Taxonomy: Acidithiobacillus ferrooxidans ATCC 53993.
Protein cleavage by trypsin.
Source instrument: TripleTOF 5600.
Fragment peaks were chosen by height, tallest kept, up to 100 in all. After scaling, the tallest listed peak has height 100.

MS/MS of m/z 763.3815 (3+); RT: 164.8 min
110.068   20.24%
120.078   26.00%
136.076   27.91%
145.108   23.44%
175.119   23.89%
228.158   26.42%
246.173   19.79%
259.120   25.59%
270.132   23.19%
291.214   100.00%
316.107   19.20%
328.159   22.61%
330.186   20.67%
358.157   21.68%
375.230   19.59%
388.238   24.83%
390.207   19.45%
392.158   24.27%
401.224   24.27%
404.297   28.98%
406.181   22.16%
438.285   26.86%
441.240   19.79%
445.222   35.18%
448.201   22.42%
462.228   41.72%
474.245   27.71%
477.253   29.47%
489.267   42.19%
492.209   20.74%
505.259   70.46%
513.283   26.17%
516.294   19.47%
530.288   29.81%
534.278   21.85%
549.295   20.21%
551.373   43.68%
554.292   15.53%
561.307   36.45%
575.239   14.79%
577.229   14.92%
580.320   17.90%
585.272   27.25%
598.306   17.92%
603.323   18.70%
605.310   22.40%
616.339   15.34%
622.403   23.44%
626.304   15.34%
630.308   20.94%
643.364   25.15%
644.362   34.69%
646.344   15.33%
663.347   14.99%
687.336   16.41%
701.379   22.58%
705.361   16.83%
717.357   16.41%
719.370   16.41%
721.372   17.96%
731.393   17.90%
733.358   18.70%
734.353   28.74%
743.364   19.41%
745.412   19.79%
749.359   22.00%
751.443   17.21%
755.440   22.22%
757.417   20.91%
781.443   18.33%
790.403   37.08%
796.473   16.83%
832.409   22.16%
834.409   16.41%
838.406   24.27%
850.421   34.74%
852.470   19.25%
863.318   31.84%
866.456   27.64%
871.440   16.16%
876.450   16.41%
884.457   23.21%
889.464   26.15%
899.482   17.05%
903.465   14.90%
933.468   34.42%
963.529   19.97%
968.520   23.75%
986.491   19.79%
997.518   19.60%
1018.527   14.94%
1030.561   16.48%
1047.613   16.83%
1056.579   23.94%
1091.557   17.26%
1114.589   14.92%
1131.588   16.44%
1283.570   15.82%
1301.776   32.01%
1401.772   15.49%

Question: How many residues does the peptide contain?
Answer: 18 residues long.

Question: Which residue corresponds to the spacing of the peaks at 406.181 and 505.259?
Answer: Difference 99.078, in line with valine (V) (residue mass 99.068).

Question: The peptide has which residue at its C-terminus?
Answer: Lysine, written K.

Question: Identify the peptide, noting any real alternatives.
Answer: (+144.10)-M(+15.99)NVPFTLADAAMDEAFLK(+144.10) (confidence 0.99)

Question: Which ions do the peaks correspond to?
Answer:
mz,ion
145.108,cleaved tag
291.214,y_1
404.297,y_2
406.181,b_2
477.253,a_3
505.259,b_3
551.373,y_3
585.272,b_4-NH3
622.403,y_4
751.443,y_5
832.409,b_6-H2O
850.421,b_6
933.468,y_16-NH3++
997.518,y_7